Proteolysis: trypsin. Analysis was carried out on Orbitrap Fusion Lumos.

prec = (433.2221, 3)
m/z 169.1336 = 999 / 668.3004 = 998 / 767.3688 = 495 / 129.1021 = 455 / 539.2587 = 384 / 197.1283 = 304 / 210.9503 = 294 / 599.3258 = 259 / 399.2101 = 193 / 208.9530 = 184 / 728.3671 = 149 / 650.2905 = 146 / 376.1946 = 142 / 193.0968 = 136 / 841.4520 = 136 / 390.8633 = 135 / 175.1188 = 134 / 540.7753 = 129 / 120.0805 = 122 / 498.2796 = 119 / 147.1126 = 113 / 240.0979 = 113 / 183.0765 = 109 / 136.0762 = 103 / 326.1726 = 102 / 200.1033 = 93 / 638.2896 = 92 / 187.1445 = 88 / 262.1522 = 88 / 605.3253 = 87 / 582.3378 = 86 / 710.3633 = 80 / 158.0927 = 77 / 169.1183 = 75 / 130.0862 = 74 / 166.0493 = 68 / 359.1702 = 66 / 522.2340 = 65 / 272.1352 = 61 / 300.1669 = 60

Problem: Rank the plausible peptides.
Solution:
* AQQELETVHRS: 99%

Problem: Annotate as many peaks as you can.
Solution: 183.0765 b2-NH3 | 200.1033 b2 | 262.1522 y2 | 300.1669 y5(2+) | 399.2101 y3 | 498.2796 y4 | 540.7753 y9-H2O(2+) | 599.3258 y5 | 710.3633 y6-H2O | 728.3671 y6 | 841.4520 y7